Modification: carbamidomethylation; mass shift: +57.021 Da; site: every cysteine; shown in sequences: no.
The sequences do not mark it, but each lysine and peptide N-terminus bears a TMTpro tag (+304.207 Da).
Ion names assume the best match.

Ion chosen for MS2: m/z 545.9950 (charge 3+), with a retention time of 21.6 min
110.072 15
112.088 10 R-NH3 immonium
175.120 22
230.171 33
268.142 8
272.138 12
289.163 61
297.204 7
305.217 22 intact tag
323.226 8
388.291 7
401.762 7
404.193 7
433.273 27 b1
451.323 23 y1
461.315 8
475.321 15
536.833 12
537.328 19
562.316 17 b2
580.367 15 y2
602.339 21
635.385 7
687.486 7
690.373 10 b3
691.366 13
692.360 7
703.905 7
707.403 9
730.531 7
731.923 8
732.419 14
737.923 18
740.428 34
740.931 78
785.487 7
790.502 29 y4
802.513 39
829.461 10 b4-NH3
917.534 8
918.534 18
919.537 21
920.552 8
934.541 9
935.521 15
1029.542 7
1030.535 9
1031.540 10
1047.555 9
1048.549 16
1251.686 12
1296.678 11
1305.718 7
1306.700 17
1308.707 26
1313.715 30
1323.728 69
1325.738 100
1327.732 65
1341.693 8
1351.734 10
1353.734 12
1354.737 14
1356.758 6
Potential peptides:
1. QEQRPLEK - 0.90
PTMs: only the fixed ones
Calculated mass: 1634.9601 Da
Taxon: Mus musculus
Observed mass: 1634.963 Da
Stretches of unproven order: P5-L6

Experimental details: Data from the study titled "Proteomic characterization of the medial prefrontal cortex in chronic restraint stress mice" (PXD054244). The sample comes from Mus musculus. Sample details: material: medial prefrontal cortex. Cleavage enzyme: trypsin. MS instrument: Orbitrap Fusion Lumos.